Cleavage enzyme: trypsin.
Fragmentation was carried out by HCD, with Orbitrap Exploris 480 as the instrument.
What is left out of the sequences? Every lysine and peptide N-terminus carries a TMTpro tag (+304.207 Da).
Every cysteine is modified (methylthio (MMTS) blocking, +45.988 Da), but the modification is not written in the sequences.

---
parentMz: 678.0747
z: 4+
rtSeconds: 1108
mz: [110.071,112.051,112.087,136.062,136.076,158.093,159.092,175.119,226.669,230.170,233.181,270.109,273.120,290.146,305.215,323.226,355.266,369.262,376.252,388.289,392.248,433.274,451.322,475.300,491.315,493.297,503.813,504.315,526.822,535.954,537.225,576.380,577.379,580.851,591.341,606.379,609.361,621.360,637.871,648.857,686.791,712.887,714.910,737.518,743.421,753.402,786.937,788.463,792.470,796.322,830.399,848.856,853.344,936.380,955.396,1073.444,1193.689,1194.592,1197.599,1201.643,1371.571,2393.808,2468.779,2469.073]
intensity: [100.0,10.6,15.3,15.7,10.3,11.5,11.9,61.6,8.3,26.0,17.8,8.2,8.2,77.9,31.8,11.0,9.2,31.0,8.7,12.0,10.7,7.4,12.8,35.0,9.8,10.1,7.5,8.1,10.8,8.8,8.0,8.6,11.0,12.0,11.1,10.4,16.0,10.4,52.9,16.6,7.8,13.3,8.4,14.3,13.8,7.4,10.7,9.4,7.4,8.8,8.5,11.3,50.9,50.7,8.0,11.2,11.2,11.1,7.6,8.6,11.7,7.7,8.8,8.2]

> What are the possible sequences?
1) KPDGPGGGPGGSHM(+15.99)GGNYGDDR	99%

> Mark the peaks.
imm(H) 110.071, imm(R-NH3) 112.087, imm(Y) 136.076, y1-NH3 158.093, y1 175.119, int. PDG 270.109, y2-NH3 273.120, y2 290.146, tag ion 305.215, b1^2+ 369.262, b3^2+ 475.300, b4^2+ 503.813, b4^2+ isotope 504.315, b6^2+ 580.851, b7^2+ 609.361, b8^2+ 637.871, b10^2+ 714.910, b1 737.518, b11^2+ 743.421, b12^2+ 786.937, y7 796.322, y8 853.344, y9-CH4SO 936.380, y10-CH4SO 1073.444, y14-CH4SO 1371.571

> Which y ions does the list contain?
y1, y2, y7 and y8.

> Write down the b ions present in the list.
b1, b3, b4, b6, b7, b8, b10, b11 and b12.